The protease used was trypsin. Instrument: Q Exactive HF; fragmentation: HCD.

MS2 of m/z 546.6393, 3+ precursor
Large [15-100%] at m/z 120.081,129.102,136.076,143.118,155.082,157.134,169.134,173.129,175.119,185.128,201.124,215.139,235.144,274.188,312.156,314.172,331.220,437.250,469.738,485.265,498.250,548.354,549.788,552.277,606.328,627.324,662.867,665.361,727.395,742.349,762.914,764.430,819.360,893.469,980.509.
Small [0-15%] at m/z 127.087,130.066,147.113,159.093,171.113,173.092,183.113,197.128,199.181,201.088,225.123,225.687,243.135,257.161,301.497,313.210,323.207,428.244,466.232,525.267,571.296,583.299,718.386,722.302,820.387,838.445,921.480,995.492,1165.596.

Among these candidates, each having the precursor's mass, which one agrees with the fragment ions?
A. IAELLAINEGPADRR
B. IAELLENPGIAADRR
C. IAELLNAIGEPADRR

Answer: B, IAELLENPGIAADRR.

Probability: 0.99
Identified fragments:
175.119: y1+
331.220: y2+
428.244: y8++
485.265: y9++
549.788: y10++
606.328: y11++
662.867: y12++
727.395: y13++
762.914: y14++
185.128: b2+
314.172: b3+
313.210: y2-H2O+
571.296: y5-NH3+
838.445: y8-NH3+
718.386: y13-H2O++
157.134: a2+
525.267: internal-PGIAAD